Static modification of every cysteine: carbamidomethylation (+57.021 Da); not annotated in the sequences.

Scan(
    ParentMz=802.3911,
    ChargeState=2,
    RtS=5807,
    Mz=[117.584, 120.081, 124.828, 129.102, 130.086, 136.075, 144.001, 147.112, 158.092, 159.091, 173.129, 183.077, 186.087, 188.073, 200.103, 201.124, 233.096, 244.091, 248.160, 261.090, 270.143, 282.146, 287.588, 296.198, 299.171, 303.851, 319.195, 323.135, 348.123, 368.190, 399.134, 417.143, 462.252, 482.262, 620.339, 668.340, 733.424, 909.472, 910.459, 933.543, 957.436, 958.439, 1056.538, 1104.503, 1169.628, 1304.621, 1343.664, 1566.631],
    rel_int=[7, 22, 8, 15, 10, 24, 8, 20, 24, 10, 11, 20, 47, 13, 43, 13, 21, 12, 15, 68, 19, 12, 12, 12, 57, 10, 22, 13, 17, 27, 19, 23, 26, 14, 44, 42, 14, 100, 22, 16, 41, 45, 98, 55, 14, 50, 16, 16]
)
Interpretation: MESSIFGNYLSDLK - 0.90
PTMs: none | Monoisotopic mass: 1602.7600 Da | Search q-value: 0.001 | Taxon: Saccharomyces cerevisiae | Precursor neutral mass: 1602.768 Da
Identified fragments: 120.081 is F immonium; 129.102 is y1-H2O; 130.086 is y1-NH3; 136.075 is Y immonium; 147.112 is y1; 233.096 is a2; 261.090 is b2; 348.123 is b3; 417.143 is b4-H2O; 462.252 is y4; 909.472 is y8; 1056.538 is y9; 1169.628 is y10; 1343.664 is y12
Probably mixed in: NALSLFSSDWYATK, charge 2, m/z 801.89; its peaks: 186.087 is b2; 248.160 is y2; 299.171 is b3; 319.195 is y3; 482.262 is y4; 668.340 is y5; 957.436 is y8; 1104.503 is y9; 1304.621 is y11

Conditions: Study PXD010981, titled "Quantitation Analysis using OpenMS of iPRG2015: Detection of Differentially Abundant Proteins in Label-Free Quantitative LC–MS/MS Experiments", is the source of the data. The sample was obtained from Saccharomyces cerevisiae. Sample conditions: strain: S288c (ATCC 204508); material: tryptic digest of whole cells with spiked-in protein digests; spike-in mixture: sample 1. Digestion was done with trypsin. The instrument in this experiment was Q Exactive; ions were fragmented by HCD.